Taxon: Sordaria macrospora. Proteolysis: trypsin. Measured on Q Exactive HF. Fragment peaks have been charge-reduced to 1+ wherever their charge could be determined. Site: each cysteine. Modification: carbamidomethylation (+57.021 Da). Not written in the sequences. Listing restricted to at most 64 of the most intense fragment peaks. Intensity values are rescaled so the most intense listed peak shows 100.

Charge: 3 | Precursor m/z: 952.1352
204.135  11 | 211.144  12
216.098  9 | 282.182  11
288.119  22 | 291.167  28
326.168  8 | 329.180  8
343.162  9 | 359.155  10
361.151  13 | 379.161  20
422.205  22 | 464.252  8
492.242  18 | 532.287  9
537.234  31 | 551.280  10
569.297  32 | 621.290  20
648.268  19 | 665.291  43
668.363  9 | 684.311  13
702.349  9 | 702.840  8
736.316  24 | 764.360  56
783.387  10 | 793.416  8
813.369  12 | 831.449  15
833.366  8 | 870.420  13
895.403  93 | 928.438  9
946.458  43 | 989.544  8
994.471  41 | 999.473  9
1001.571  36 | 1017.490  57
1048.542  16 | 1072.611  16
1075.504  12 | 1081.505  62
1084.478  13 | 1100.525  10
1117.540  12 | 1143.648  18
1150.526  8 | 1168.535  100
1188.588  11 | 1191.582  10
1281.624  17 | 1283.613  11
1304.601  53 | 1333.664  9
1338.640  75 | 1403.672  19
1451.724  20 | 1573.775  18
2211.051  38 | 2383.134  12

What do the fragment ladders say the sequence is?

Precursor (3+) at m/z 952.1352: neutral mass 2853.384 Da.

Reading the y ions from the C-terminus, with water plus a proton (19.018) as the start:
y2 204.135: +185.117 = a gap consistent with G + K
y3 291.167: +87.032 = S
y4 422.205: +131.038 = M
y5 537.234: +115.029 = D
y6 665.291: +128.057 = Q
y7 764.360: +99.069 = V
y8 895.403: +131.043 = M
y9 994.471: +99.068 = V
y10 1081.505: +87.034 = S
y11 1168.535: +87.030 = S
y12 1281.624: +113.089 = L/I
y13 1338.640: +57.016 = G
y14 1451.724: +113.084 = L/I
Final y -> MH+: 1402.67 = an open gap

b ladder from the N-terminus, baseline proton = 1.007:
b 379.161: +378.154 = an open gap
b 492.242: +113.081 = L/I
b 621.290: +129.048 = E
b 736.316: +115.026 = D
b 833.366: +97.050 = P
b 946.458: +113.092 = L/I
b 1017.490: +71.032 = A
b 1304.601: +287.111 = a gap consistent with T + W
b 1403.672: +99.071 = V
b 1573.775: +170.103 = a gap consistent with A + V, or G + L/I

These singly charged ions give only part of the sequence: {378.154}LEDPLA{287.111}VLGLSSVMVQDMS{185.117}. L = Leu or Ile.

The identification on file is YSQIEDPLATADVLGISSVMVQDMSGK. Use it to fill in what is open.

378.154 Da is YSQ, whose residues add up to 378.154.
287.111 Da is TAD, whose residues add up to 287.112.
185.117 Da is GK, whose residues add up to 185.116.
Peptide mass: 2853.378 Da (calculated).

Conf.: near certain, 99%
Interpreted peaks: 204.135 y2, 211.144 int PL, 216.098 int SQ, 282.182 int PLA, 288.119 int TAD, 291.167 y3, 329.180 int SQI, 343.162 int VQD, 359.155 int ATAD, 361.151 b3-H2O, 379.161 b3, 422.205 y4, 464.252 a4, 492.242 b4, 537.234 y5, 569.297 int PLATAD, 621.290 b5, 648.268 y6-NH3, 665.291 y6, 736.316 b6, 764.360 y7, 833.366 b7, 895.403 y8, 928.438 b8-H2O, 946.458 b8, 994.471 y9, 999.473 b9-H2O, 1017.490 b9, 1081.505 y10, 1100.525 b10-H2O, 1150.526 y11-H2O, 1168.535 y11, 1281.624 y12, 1304.601 b12, 1338.640 y13, 1403.672 b13, 1451.724 y14, 1573.775 b15